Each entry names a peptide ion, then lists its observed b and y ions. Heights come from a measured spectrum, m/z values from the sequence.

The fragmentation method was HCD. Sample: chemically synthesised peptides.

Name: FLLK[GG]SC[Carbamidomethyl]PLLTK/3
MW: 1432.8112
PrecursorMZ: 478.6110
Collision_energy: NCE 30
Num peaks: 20
147.113 17 y1
248.160 33 y2
261.160 50 b2
286.194 24 y5^2+
308.694 5 b4^2+
352.211 3 b5^2+
361.245 29 y3
366.210 4 y6^2+
374.244 6 b3
474.329 12 y4
530.795 25 y8^2+
571.381 100 y5
587.337 45 y9^2+
616.382 6 b4
643.879 7 y10^2+
703.414 2 b5
731.412 12 y6
818.444 50 y7
863.444 3 b6
1060.582 5 y8

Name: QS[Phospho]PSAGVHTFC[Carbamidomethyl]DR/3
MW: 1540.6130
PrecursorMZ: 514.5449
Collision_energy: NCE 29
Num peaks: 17
175.119 28 y1
290.146 4 y2
296.064 15 b2
349.650 3 y5^2+
418.179 65 y6^2+
422.671 4 b8^2+
450.177 18 y3
467.714 8 y7^2+
496.224 54 y8^2+
531.743 50 y9^2+
575.259 100 y10^2+
597.245 44 y4
623.785 71 y11^2+
698.293 83 y5
835.352 34 y6
991.441 5 y8
1062.479 4 y9

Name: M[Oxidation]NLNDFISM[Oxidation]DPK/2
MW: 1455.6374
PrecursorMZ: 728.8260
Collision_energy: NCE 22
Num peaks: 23
147.113 4 y1
244.166 85 y2
262.086 85 b2
359.193 18 y3
375.170 67 b3
489.213 23 b4
506.228 14 y4
541.745 1 y9^2+
593.260 100 y5
598.287 5 y10^2+
604.240 25 b5
655.308 3 y11^2+
706.344 48 y6
751.308 13 b6
853.412 34 y7
864.392 20 b7
951.424 4 b8
968.439 37 y8
1082.482 82 y9
1098.459 4 b9
1195.566 30 y10
1213.486 27 b10
1309.609 5 y11

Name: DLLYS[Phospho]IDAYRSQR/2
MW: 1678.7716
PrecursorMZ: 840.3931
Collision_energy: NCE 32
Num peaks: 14
175.119 31 y1
229.118 46 b2
342.202 25 b3
390.210 19 y3
390.709 86 y6^2+
448.223 20 y7^2+
504.765 33 y8^2+
505.266 17 b4
546.311 6 y4
588.264 8 y9^2+
709.374 8 y5
780.411 36 y6
782.880 100 y12^2+
895.438 8 y7

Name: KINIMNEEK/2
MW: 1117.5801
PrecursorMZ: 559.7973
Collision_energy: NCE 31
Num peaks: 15
147.113 35 y1
242.186 13 b2
276.155 20 y2
356.229 3 b3
405.198 3 y3
469.313 8 b4
519.241 19 y4
600.354 6 b5
650.281 30 y5
714.397 2 b6
763.365 23 y6
843.439 17 b7
877.408 100 y7
972.482 12 b8
990.492 56 y8

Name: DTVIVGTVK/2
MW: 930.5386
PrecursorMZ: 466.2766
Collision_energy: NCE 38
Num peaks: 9
147.113 42 y1
217.082 52 b2
246.181 44 y2
316.150 12 b3
347.229 16 y3
404.250 67 y4
503.319 100 y5
616.403 83 y6
715.471 30 y7

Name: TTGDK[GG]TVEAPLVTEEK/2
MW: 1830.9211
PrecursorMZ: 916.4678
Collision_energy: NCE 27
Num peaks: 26
147.113 6 y1
203.103 6 b2
276.155 11 y2
375.151 6 b4
405.198 7 y3
506.246 54 y4
605.314 16 y5
617.289 28 b5
718.337 16 b6
729.396 20 y12^2+
786.909 10 y13^2+
815.451 100 y7
817.405 22 b7
865.944 12 y15^2+
886.488 57 y8
946.448 15 b8
1015.531 81 y9
1017.485 28 b9
1114.599 58 y10
1215.647 66 y11
1227.622 7 b11
1326.690 15 b12
1427.738 4 b13
1457.785 5 y12
1556.780 3 b14
1629.833 5 y14